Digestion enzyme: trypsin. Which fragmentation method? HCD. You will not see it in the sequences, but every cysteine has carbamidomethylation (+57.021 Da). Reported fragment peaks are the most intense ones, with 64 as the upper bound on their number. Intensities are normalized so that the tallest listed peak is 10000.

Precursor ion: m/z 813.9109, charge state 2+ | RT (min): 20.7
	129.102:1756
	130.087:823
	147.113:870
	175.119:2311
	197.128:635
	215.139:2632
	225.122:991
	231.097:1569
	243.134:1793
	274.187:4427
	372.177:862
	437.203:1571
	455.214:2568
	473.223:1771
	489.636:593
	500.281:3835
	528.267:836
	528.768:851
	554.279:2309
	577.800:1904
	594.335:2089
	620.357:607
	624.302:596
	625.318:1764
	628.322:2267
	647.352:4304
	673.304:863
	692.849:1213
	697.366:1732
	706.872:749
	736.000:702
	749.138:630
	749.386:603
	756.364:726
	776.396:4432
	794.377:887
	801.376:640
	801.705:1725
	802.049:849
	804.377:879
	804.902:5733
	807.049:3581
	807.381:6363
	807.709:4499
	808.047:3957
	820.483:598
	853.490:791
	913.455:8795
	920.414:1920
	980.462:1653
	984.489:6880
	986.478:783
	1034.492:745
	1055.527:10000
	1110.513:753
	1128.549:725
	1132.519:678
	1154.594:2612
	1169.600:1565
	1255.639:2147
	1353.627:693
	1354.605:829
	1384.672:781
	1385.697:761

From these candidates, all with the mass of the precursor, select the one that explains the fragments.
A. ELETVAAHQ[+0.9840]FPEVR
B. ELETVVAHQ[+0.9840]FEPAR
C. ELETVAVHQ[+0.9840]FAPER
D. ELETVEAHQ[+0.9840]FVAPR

It is A, ELETVAAHQ[+0.9840]FPEVR.

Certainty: 0.99
What each peak is: {"175.119": "y1", "215.139": "a2", "225.122": "b2-H2O", "231.097": "int(ET)", "243.134": "b2", "274.187": "y2", "372.177": "b3", "455.214": "b4-H2O", "473.223": "b4", "500.281": "y4", "528.267": "y9(2+)", "528.768": "y9(2+) M+1", "554.279": "b5-H2O", "577.800": "y10(2+)", "625.318": "b6-H2O", "628.322": "y11(2+)", "647.352": "y5", "692.849": "y12(2+)", "749.386": "y13(2+)", "776.396": "y6", "804.902": "p-H2O(2+)", "913.455": "y7", "980.462": "b9", "984.489": "y8", "1055.527": "y9", "1110.513": "b10-NH3", "1154.594": "y10", "1255.639": "y11", "1353.627": "b12", "1384.672": "y12"}